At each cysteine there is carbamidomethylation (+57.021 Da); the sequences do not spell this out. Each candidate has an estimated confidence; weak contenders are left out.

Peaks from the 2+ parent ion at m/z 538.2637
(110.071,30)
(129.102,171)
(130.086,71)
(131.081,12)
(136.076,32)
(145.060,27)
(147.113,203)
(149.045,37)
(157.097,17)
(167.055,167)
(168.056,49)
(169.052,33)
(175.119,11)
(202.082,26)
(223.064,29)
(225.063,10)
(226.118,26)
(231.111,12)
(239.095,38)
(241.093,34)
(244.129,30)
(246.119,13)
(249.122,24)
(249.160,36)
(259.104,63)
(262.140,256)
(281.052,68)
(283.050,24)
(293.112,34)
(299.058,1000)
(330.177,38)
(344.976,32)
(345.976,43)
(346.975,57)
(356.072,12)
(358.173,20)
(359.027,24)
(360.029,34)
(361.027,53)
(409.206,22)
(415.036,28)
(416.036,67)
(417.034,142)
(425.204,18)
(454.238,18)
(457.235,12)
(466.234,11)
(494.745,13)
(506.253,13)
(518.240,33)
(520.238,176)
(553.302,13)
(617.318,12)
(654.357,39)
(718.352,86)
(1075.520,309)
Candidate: SGGGVTVHM(+15.99)SK
Match probability: 99%
Monoisotopic mass: 1074.5128 Da
Precursor error: +0.0 ppm
Explained intensity: 31%
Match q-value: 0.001
Protein match: Uncharacterized protein LOC566445 (si:dkey-183i3.5, A0AB13A9X0)
Position in protein: 478-488
Precursor neutral mass: 1074.513 Da
Order not fixed by the main ion series: H8-S10
Peaks accounted for:
1075.520	p
147.113	y1
129.102	y1-H2O
718.352	y6
130.086	y1-NH3
259.104	b4
654.357	y6-CH4SO
330.177	a5
241.093	b4-H2O
518.240	y4
110.071	H immonium
145.060	b2
202.082	b3
358.173	b5
454.238	y4-CH4SO
494.745	y10²⁺
231.111	a4
617.318	y5
457.235	y9-H2O²⁺
466.234	y9²⁺

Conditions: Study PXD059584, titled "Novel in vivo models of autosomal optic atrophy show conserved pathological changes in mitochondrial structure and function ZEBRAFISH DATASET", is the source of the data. The sample was prepared from Danio rerio. Recorded for this sample: material: larval heads. The digesting enzyme was trypsin. Measurements were performed with Q Exactive as the instrument. Where isotope peaks gave a fragment's charge, it was converted to its singly charged m/z.